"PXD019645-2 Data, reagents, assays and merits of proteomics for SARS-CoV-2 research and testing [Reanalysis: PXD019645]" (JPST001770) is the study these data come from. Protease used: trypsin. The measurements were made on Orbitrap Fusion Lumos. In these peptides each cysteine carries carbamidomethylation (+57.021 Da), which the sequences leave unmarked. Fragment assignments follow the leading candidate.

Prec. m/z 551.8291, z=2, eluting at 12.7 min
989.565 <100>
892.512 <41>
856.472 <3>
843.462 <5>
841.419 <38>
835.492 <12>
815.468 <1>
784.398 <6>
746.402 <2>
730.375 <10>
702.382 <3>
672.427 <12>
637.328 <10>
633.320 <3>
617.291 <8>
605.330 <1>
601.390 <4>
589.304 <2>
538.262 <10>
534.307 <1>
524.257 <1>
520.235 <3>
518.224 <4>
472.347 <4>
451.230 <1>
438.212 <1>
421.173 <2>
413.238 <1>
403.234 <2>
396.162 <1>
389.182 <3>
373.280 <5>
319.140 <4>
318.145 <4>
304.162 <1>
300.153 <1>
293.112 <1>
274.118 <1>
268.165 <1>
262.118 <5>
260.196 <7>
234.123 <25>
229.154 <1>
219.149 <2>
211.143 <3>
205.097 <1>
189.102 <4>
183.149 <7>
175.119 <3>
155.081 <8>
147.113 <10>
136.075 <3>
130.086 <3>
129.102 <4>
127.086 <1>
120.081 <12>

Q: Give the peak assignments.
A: 147.113 is y_1, 260.196 is y_2, 373.280 is y_3, 472.347 is y_4, 601.390 is y_5, 672.427 is y_6, 835.492 is y_7, 892.512 is y_8, 989.565 is y_9, 211.143 is b_2, 268.165 is b_3, 730.375 is b_7, 843.462 is b_8, 129.102 is y_1-H2O, 130.086 is y_1-NH3, 183.149 is a_2, 702.382 is a_7, 815.468 is a_8, 127.086 is int. PG-CO, 155.081 is int. PG, 300.153 is int. AEV, 318.145 is int. PGY, 389.182 is int. PGYA, 413.238 is int. AEVL, 421.173 is int. GYAE, 518.224 is int. PGYAE, 617.291 is int. PGYAEV, 136.075 is imm(Y)

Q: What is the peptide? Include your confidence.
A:
1. LPGYAEVLLK, very strong

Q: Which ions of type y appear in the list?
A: y1, y2, y3, y4, y5, y6, y7, y8 and y9.

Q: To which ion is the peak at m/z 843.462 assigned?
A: The signal at m/z 843.462 corresponds to b_8, namely the first 8 residues (LPGYAEVL), charge 1+.

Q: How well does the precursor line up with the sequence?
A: The m/z calculates to 551.8290, so the error is +0.2 ppm.